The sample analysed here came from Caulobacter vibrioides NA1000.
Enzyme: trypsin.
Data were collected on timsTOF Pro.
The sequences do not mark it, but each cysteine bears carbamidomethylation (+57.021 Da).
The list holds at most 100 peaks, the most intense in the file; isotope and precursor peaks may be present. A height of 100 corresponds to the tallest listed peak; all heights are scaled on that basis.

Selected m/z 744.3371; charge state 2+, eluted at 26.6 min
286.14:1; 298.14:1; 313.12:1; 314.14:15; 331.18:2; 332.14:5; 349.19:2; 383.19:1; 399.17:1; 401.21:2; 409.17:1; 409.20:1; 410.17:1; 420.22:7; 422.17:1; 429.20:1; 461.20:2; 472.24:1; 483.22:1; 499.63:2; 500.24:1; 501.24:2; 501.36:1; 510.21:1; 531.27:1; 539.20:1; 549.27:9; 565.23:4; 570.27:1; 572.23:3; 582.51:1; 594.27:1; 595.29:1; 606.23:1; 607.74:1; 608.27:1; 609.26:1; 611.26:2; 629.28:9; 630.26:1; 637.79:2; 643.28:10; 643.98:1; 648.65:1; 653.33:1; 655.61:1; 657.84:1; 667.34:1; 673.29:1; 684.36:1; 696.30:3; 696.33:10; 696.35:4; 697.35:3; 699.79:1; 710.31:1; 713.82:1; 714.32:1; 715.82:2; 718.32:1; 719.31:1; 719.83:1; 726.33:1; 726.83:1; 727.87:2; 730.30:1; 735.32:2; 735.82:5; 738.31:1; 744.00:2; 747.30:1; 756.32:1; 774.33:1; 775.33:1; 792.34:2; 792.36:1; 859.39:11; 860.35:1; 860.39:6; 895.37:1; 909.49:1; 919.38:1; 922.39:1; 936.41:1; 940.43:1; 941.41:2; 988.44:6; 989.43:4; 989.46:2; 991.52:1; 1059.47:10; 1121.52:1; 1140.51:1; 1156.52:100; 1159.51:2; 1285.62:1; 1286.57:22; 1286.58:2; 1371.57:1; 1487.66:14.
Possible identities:
1. TTQ[+0.9840]PAEYFEASSR - 98%
Modifications: deamidation on Q3; Chemical formula: C64H94N16O25; Precursor mass error: +1.4 ppm; Cleavages seen: 9 of 12; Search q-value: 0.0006; Taxon: Caulobacter vibrioides; Precursor neutral mass: 1486.660 Da
Peak labels: 314.14 = b3-H2O; 331.18 = y3-H2O; 332.14 = b3; 349.19 = y3; 420.22 = y4; 429.20 = b4; 461.20 = int. PAEY; 472.24 = a5; 500.24 = b5; 549.27 = y5; 608.27 = int. PAEYF; 611.26 = b6-H2O; 629.28 = b6; 643.28 = y11++; 696.33 = y6; 735.32 = parent-H2O++; 735.82 = parent-NH3++; 774.33 = b7-H2O; 775.33 = b7-H2O iso1; 792.34 = b7; 859.39 = y7; 860.39 = y7 iso1; 922.39 = b8-NH3; 988.44 = y8; 989.43 = y8 iso1; 1059.47 = y9; 1156.52 = y10; 1487.66 = parent